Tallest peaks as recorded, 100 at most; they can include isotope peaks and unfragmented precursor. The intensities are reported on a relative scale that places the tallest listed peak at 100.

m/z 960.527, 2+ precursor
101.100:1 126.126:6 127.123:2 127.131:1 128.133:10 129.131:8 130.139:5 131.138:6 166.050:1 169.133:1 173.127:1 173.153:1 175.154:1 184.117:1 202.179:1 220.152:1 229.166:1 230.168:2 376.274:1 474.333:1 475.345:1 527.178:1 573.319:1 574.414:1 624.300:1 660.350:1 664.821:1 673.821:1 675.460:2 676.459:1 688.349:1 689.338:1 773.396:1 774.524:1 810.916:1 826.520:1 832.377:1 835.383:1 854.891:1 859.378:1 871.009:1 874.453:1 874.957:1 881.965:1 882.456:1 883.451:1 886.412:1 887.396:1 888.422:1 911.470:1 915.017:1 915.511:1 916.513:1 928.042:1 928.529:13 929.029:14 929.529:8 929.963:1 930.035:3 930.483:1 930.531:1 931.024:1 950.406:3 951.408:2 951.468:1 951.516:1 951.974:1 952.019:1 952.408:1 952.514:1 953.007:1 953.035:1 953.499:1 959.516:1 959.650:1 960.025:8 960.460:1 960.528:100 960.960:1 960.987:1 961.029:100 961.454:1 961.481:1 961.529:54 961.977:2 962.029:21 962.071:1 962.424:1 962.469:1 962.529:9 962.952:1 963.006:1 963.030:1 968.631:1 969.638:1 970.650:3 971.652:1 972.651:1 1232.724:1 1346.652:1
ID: (tmt)-AGGSADM(ox)DPVVTVVK(tmt)
Estimated probability: 99%
Modifications: a TMT 6/10/11-plex tag on the N-terminus, oxidation on M7 and a TMT 6/10/11-plex tag on K15
Monoisotopic mass: 1919.0440 Da
Cleavages seen: 9 of 14
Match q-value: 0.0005
Neutral mass: 1919.039 Da
Ion assignments: 126.13 = reporter, 127.12 = reporter, 127.13 = reporter, 128.13 = reporter, 129.13 = reporter, 130.14 = reporter, 131.14 = reporter, 230.17 = intact tag, 376.27 = y1, 475.35 = y2, 573.32 = b5, 574.41 = y3, 660.35 = a6, 675.46 = y4, 676.46 = y4 isotope, 688.35 = b6, 773.40 = y13-NH3++, 774.52 = y5, 835.38 = b7, 886.41 = b8-CH4SO, 928.53 = parent-CH4SO++, 929.03 = parent-CH4SO++ isotope, 929.53 = parent-CH4SO++ 2nd isotope, 930.04 = parent-CH4SO++ 3rd isotope, 950.41 = b8, 951.41 = b8 isotope, 951.52 = parent-H2O++, 952.02 = parent-NH3++, 952.51 = parent-NH3++ isotope, 960.53 = parent++, 961.03 = parent++ isotope, 961.53 = parent++ 2nd isotope, 962.03 = parent++ 3rd isotope, 970.65 = y7, 971.65 = y7 isotope, 972.65 = y7 2nd isotope, 1232.72 = y9, 1346.65 = b12

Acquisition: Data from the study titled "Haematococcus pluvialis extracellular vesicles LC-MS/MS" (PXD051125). EVs isolated from culture medium; proteins extracted with an exosome protein kit, reduced with DTT, alkylated with iodoacetamide, trypsin digested, C18 desalted, TMT labelled, HPLC fractionated, LC-MS/MS, MaxQuant. Sample details: organism: Haematococcus pluvialis; material: extracellular vesicles from culture medium; treatment: high light (350 µmol/m2/s) and sodium acetate (45 mM) stress; extract: exosome protein extraction kit, tryptic peptides; method: TMT labelling, HPLC fractionation, LC-MS/MS. Protease for the digest: trypsin.